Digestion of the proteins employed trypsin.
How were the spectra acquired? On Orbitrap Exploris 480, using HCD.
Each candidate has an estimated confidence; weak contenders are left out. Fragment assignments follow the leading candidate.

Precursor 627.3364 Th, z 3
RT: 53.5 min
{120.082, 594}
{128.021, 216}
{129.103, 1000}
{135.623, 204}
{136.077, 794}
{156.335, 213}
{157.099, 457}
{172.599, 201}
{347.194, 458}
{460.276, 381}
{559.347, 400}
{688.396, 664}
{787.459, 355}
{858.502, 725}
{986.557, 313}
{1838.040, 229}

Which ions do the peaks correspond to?
y3 = 347.19, y4 = 460.28, y5 = 559.35, y6 = 688.40, y7 = 787.46, y8 = 858.50, y9 = 986.56, b2 = 157.10, a2 = 129.10, imm. F = 120.08, imm. Y = 136.08

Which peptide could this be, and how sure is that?
GVAENLFYQAVEVLAEK
Confidence: 0.99
Next best: none